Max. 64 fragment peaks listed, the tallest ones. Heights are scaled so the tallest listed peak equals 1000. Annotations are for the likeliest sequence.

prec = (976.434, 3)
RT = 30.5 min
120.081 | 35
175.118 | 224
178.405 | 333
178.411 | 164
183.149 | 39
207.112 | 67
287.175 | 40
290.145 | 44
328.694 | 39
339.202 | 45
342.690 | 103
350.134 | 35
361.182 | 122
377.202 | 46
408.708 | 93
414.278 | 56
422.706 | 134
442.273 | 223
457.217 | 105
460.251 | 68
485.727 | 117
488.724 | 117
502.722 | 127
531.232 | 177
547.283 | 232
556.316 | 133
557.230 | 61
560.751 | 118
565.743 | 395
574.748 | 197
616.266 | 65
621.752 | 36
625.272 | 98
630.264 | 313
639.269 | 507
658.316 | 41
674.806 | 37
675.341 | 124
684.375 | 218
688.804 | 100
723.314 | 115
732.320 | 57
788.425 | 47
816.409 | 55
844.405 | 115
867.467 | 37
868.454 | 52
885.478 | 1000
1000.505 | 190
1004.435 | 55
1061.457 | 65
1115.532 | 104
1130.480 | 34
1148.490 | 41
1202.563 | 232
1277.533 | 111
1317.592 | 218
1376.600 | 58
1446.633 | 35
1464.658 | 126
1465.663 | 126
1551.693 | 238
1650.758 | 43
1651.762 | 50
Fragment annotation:
y1 +R	175.118
y2 +D	290.145
y3 +A	361.182
y4 +V	460.251
y5 +S	547.283
y6 +Q	675.341
y7 +L	788.425
y8 +P	885.478
y9 +D	1000.505
y10 +D	1115.532
y11 +S	1202.563
y12 +D	1317.592
y13 +F	1464.658
y14 +S	1551.693
y15 +V	1650.758
b1 +(tmtpro)-H	442.273
b2 +N	556.316
b3 +Q	684.375
b3++	342.690
b4 +C(cam)	844.405
b4++	422.706
b5 +C(cam)	1004.435
b5++	502.722
b6 +G	1061.457
b6++	531.232
b7 +S	1148.490
b7++	574.748
b8 +E	1277.533
b8++	639.269
b9 +V	1376.600
b9++	688.804
b10++ +S	732.320
y6-NH3	658.316
y8-H2O	867.467
y8-NH3	868.454
b7-H2O	1130.480
b7-H2O++	565.743
b8-H2O++	630.264
b10-H2O++	723.314
a1	414.278
a4	816.409
int PLQ	339.202
int SFD	350.134
imm F	120.081
y13 iso1	1465.663
y15 iso1	1651.762
First choice: (tmtpro)-HNQC(cam)C(cam)GSEVSFDSDDPLQSVADR
Reliability: 99%
Matched intensity: 81%
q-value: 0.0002
Observed mass: 2926.280 Da
Order not fixed by the main ion series: none

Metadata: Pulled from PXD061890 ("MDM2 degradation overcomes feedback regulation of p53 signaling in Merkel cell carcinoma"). The sample derives from Homo sapiens. Protease: trypsin. Instrument and fragmentation method: Orbitrap Fusion Lumos, HCD.